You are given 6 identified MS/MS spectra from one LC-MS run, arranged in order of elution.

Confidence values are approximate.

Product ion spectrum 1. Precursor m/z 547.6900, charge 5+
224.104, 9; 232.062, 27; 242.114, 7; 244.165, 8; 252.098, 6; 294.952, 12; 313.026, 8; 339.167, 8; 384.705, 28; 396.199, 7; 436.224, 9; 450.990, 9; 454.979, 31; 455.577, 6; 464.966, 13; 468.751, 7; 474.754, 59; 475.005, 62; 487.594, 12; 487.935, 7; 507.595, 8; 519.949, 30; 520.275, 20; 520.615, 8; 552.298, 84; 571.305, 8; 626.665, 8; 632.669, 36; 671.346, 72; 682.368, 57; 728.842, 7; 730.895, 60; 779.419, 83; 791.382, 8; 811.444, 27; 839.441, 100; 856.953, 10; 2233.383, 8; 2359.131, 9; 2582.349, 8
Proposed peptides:
1. TIRGDGAPAPSGPPPPGSGRASGKHGQPK, highly likely, 90%
Peak identities:
224.104, 9 [internal-PSG-H2O]; 232.062, 27 [n/a]; 242.114, 7 [internal-PSG]; 244.165, 8 [y2]; 252.098, 6 [n/a]; 294.952, 12 [n/a]; 313.026, 8 [n/a]; 339.167, 8 [internal-PSGP]; 384.705, 28 [b8^2]; 396.199, 7 [n/a]; 436.224, 9 [internal-PSGPP]; 450.990, 9 [n/a]; 454.979, 31 [n/a]; 455.577, 6 [n/a]; 464.966, 13 [n/a]; 468.751, 7 [b10^2]; 474.754, 59 [n/a]; 475.005, 62 [n/a]; 487.594, 12 [y15^3]; 487.935, 7 [n/a]; 507.595, 8 [n/a]; 519.949, 30 [y16^3]; 520.275, 20 [n/a]; 520.615, 8 [n/a]; 552.298, 84 [y17^3]; 571.305, 8 [y18^3]; 626.665, 8 [n/a]; 632.669, 36 [y20^3]; 671.346, 72 [b7]; 682.368, 57 [y14^2]; 728.842, 7 [n/a]; 730.895, 60 [y15^2]; 779.419, 83 [y16^2]; 791.382, 8 [n/a]; 811.444, 27 [a9]; 839.441, 100 [b9]; 856.953, 10 [n/a]; 2233.383, 8 [n/a]; 2359.131, 9 [n/a]; 2582.349, 8 [n/a]

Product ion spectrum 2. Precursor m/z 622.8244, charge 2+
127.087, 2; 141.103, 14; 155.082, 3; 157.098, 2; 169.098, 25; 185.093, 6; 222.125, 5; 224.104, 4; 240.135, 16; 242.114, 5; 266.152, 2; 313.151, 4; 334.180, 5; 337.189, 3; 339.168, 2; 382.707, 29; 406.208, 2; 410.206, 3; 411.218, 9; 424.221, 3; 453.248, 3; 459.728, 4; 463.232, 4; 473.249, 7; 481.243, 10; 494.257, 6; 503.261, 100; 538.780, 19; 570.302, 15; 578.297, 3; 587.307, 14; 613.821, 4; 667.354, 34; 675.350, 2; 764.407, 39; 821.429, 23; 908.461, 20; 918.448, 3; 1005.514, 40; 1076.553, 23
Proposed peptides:
1. APAPSGPPPPGSGR, almost certain, 99%
Peak identities:
127.087, 2 [internal-GP-CO]; 141.103, 14 [a2]; 155.082, 3 [internal-GP]; 157.098, 2 [internal-PS-CO]; 169.098, 25 [b2]; 185.093, 6 [internal-PS]; 222.125, 5 [b3-H2O]; 224.104, 4 [internal-PSG-H2O]; 240.135, 16 [b3]; 242.114, 5 [internal-PSG]; 266.152, 2 [internal-PAP]; 313.151, 4 [internal-APSG]; 334.180, 5 [y7^2]; 337.189, 3 [b4]; 339.168, 2 [internal-PSGP]; 382.707, 29 [y8^2]; 406.208, 2 [b5-H2O]; 410.206, 3 [internal-PAPSG]; 411.218, 9 [y9^2]; 424.221, 3 [b5]; 453.248, 3 [a6]; 459.728, 4 [n/a]; 463.232, 4 [b6-H2O]; 473.249, 7 [y5]; 481.243, 10 [b6]; 494.257, 6 [y11-H2O^2]; 503.261, 100 [y11^2]; 538.780, 19 [y12^2]; 570.302, 15 [y6]; 578.297, 3 [b7]; 587.307, 14 [y13^2]; 613.821, 4 [parent-H2O^2]; 667.354, 34 [y7]; 675.350, 2 [b8]; 764.407, 39 [y8]; 821.429, 23 [y9]; 908.461, 20 [y10]; 918.448, 3 [n/a]; 1005.514, 40 [y11]; 1076.553, 23 [y12]

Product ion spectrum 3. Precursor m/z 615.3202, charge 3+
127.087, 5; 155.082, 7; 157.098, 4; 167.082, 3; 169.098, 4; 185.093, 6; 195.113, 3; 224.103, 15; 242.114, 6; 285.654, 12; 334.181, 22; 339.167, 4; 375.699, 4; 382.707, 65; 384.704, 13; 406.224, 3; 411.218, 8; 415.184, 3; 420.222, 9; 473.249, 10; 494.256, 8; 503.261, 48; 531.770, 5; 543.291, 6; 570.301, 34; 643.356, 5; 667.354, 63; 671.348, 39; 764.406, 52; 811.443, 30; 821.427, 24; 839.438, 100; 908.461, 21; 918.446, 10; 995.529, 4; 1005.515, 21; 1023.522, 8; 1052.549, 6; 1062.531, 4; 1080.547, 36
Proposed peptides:
1. TIRGDGAPAPSGPPPPGSGR, almost certain, 99%
Peak identities:
127.087, 5 [internal-GP-CO]; 155.082, 7 [internal-GP]; 157.098, 4 [internal-PS-CO]; 167.082, 3 [internal-PS-H2O]; 169.098, 4 [internal-AP]; 185.093, 6 [internal-PS]; 195.113, 3 [internal-PP]; 224.103, 15 [internal-PSG-H2O]; 242.114, 6 [internal-PSG]; 285.654, 12 [y6^2]; 334.181, 22 [y7^2]; 339.167, 4 [internal-PSGP]; 375.699, 4 [b8-H2O^2]; 382.707, 65 [y8^2]; 384.704, 13 [b8^2]; 406.224, 3 [n/a]; 411.218, 8 [y9^2]; 415.184, 3 [n/a]; 420.222, 9 [b9^2]; 473.249, 10 [y5]; 494.256, 8 [y11-H2O^2]; 503.261, 48 [y11^2]; 531.770, 5 [b12-H2O^2]; 543.291, 6 [b5]; 570.301, 34 [y6]; 643.356, 5 [a7]; 667.354, 63 [y7]; 671.348, 39 [b7]; 764.406, 52 [y8]; 811.443, 30 [a9]; 821.427, 24 [y9]; 839.438, 100 [b9]; 908.461, 21 [y10]; 918.446, 10 [n/a]; 995.529, 4 [a11]; 1005.515, 21 [y11]; 1023.522, 8 [b11]; 1052.549, 6 [a12]; 1062.531, 4 [b12-H2O]; 1080.547, 36 [b12]

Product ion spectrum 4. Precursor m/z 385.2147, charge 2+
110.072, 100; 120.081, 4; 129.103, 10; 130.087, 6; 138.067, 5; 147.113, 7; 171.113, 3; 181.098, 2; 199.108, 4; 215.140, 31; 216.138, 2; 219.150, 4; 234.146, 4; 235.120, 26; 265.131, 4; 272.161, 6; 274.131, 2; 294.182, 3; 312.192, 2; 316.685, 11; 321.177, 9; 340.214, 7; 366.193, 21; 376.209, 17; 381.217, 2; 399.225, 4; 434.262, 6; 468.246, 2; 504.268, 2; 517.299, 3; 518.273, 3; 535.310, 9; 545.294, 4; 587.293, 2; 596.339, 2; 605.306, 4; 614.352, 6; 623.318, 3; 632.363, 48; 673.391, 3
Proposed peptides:
1. HPTLSSK, almost certain, 99%
Peak identities:
110.072, 100 [imm(H)]; 120.081, 4 [n/a]; 129.103, 10 [y1-H2O]; 130.087, 6 [y1-NH3]; 138.067, 5 [n/a]; 147.113, 7 [y1]; 171.113, 3 [internal-PT-CO]; 181.098, 2 [internal-PT-H2O]; 199.108, 4 [internal-PT]; 215.140, 31 [internal-TL]; 216.138, 2 [n/a]; 219.150, 4 [n/a]; 234.146, 4 [y2]; 235.120, 26 [b2]; 265.131, 4 [n/a]; 272.161, 6 [n/a]; 274.131, 2 [n/a]; 294.182, 3 [internal-PTL-H2O]; 312.192, 2 [internal-PTL]; 316.685, 11 [y6^2]; 321.177, 9 [y3]; 340.214, 7 [n/a]; 366.193, 21 [n/a]; 376.209, 17 [parent-H2O^2]; 381.217, 2 [n/a]; 399.225, 4 [internal-PTLS]; 434.262, 6 [y4]; 468.246, 2 [n/a]; 504.268, 2 [n/a]; 517.299, 3 [y5-H2O]; 518.273, 3 [b5-H2O]; 535.310, 9 [y5]; 545.294, 4 [n/a]; 587.293, 2 [n/a]; 596.339, 2 [n/a]; 605.306, 4 [b6-H2O]; 614.352, 6 [y6-H2O]; 623.318, 3 [b6]; 632.363, 48 [y6]; 673.391, 3 [n/a]

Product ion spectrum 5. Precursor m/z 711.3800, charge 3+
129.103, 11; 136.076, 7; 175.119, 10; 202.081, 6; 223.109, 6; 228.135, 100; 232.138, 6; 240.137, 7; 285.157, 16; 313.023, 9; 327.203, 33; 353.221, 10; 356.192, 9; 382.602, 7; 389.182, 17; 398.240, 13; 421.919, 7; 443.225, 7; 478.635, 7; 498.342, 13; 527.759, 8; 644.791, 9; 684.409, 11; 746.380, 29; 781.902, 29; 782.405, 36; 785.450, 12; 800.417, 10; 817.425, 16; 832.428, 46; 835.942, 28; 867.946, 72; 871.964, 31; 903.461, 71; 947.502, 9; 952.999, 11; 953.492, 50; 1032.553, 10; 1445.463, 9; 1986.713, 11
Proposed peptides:
1. LNVAATAAVM[Oxidation]AASKGQGALSER, highly likely, 90%
Peak identities:
129.103, 11 [n/a]; 136.076, 7 [n/a]; 175.119, 10 [y1]; 202.081, 6 [n/a]; 223.109, 6 [n/a]; 228.135, 100 [b2]; 232.138, 6 [n/a]; 240.137, 7 [n/a]; 285.157, 16 [internal-NVA]; 313.023, 9 [n/a]; 327.203, 33 [b3]; 353.221, 10 [n/a]; 356.192, 9 [internal-NVAA]; 382.602, 7 [n/a]; 389.182, 17 [n/a]; 398.240, 13 [b4]; 421.919, 7 [n/a]; 443.225, 7 [n/a]; 478.635, 7 [n/a]; 498.342, 13 [n/a]; 527.759, 8 [n/a]; 644.791, 9 [n/a]; 684.409, 11 [n/a]; 746.380, 29 [y15^2]; 781.902, 29 [y16^2]; 782.405, 36 [y16^2 iso1]; 785.450, 12 [n/a]; 800.417, 10 [n/a]; 817.425, 16 [y8]; 832.428, 46 [y17^2]; 835.942, 28 [y18-CH4SO^2]; 867.946, 72 [y18^2]; 871.964, 31 [n/a]; 903.461, 71 [y19^2]; 947.502, 9 [n/a]; 952.999, 11 [y20^2]; 953.492, 50 [n/a]; 1032.553, 10 [y10]; 1445.463, 9 [n/a]; 1986.713, 11 [n/a]

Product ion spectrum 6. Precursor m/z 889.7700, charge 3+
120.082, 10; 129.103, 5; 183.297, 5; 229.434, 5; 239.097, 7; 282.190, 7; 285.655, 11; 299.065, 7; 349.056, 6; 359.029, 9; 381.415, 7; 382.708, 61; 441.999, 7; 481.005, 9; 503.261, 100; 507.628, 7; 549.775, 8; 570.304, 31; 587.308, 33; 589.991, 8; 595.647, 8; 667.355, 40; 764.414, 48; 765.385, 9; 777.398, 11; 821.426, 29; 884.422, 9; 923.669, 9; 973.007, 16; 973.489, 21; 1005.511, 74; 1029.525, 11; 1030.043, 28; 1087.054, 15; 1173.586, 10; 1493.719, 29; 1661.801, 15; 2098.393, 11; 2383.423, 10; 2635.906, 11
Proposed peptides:
1. FSMQDLTTIRGDGAPAPSGPPPPGSGR picked at isotope +1, highly likely, 90%
Peak identities:
120.082, 10 [imm(F)]; 129.103, 5 [n/a]; 183.297, 5 [n/a]; 229.434, 5 [n/a]; 239.097, 7 [n/a]; 282.190, 7 [n/a]; 285.655, 11 [y6^2]; 299.065, 7 [n/a]; 349.056, 6 [n/a]; 359.029, 9 [n/a]; 381.415, 7 [n/a]; 382.708, 61 [y8^2]; 441.999, 7 [n/a]; 481.005, 9 [n/a]; 503.261, 100 [y11^2]; 507.628, 7 [n/a]; 549.775, 8 [n/a]; 570.304, 31 [y6]; 587.308, 33 [y13^2]; 589.991, 8 [n/a]; 595.647, 8 [n/a]; 667.355, 40 [y7]; 764.414, 48 [y8]; 765.385, 9 [n/a]; 777.398, 11 [n/a]; 821.426, 29 [y9]; 884.422, 9 [n/a]; 923.669, 9 [n/a]; 973.007, 16 [y21^2]; 973.489, 21 [n/a]; 1005.511, 74 [y11]; 1029.525, 11 [y22^2]; 1030.043, 28 [n/a]; 1087.054, 15 [y23^2]; 1173.586, 10 [y13]; 1493.719, 29 [b14]; 1661.801, 15 [b16]; 2098.393, 11 [n/a]; 2383.423, 10 [n/a]; 2635.906, 11 [n/a]

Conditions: Sample species: Homo sapiens. Peptide fragmentation: HCD.